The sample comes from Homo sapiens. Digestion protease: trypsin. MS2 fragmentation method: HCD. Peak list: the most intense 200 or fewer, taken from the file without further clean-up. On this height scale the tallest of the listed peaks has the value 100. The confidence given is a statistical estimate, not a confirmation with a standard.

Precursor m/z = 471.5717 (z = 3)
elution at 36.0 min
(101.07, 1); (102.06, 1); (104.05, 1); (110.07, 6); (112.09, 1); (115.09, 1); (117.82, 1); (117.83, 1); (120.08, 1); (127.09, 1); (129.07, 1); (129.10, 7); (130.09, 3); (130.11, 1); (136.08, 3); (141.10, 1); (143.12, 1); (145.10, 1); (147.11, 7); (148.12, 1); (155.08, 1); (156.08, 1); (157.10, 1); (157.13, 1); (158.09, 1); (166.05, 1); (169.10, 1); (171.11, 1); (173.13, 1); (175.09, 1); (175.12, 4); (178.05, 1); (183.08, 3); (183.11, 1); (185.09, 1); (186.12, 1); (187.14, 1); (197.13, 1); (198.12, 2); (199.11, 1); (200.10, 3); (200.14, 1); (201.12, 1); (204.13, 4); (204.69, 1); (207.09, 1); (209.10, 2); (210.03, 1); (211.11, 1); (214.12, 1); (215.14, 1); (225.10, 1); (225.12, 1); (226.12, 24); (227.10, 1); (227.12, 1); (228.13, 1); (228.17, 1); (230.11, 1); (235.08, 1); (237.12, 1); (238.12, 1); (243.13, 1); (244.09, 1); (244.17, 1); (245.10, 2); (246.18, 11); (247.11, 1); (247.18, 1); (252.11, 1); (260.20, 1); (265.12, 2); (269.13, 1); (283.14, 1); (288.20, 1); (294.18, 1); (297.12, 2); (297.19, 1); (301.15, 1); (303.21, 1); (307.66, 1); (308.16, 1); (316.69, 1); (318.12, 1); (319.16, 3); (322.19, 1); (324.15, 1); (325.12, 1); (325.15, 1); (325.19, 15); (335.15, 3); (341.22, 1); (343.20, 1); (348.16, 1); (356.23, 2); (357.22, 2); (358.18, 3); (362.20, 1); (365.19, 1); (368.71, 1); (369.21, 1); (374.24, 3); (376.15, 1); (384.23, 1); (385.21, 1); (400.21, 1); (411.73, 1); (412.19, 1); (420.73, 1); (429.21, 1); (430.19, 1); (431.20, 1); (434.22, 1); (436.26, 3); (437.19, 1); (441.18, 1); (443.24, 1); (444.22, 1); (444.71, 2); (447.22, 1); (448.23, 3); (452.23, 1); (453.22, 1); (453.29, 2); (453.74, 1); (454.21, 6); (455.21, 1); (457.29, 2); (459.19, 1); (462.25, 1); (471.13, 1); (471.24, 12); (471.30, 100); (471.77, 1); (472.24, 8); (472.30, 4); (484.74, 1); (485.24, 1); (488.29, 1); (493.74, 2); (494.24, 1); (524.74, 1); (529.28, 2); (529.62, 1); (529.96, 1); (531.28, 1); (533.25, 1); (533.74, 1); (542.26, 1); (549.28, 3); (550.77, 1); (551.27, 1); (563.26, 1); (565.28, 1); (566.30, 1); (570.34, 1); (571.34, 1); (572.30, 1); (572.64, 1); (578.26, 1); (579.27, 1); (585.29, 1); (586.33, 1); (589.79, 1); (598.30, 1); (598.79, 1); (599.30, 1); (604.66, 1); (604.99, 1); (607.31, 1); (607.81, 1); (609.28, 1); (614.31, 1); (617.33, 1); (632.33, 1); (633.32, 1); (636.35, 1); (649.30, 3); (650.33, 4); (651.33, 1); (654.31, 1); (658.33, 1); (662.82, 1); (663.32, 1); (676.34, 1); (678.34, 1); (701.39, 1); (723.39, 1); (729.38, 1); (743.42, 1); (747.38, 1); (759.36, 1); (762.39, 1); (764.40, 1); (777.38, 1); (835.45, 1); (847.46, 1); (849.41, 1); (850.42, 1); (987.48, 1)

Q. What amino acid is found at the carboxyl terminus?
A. K, that is, lysine.

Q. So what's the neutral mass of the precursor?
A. The calculation (m/z − 1.00728) × 3 returns 1411.693 Da.

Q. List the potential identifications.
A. AQINHSIAMQN[+0.9840]GK (confidence 0.99)

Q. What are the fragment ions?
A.
imm Q: 101.07
imm M: 104.05
imm H: 110.07
y1-H2O: 129.10
y1-NH3: 130.09
y1-H2O iso1: 130.11
y1: 147.11
y1 iso1: 148.12
b2-NH3: 183.08
y2-H2O: 186.12
b2: 200.10
y2: 204.13
y3-H2O: 301.15
y3: 319.16
y6 2+: 325.15
internal INH: 365.19
y4-H2O: 429.21
y4-NH3: 430.19
y4-NH3 iso1: 431.20
y4: 447.22
y9-H2O 2+: 484.74
y9-H2O 2+ iso1: 485.24
y9 2+: 493.74
y9 2+ iso1: 494.24
y10-NH3 2+: 542.26
y10 2+: 550.77
y10 2+ iso1: 551.27
y5: 578.26
y11-H2O 2+: 598.30
y11-NH3 2+: 598.79
y11 2+: 607.31
y11 2+ iso1: 607.81
b6-H2O: 633.32
y6: 649.30
y12-NH3 2+: 662.82
y12-NH3 2+ iso1: 663.32
b7-NH3: 747.38
y7: 762.39
b7: 764.40
b8: 835.45
y8: 849.41
y8 iso1: 850.42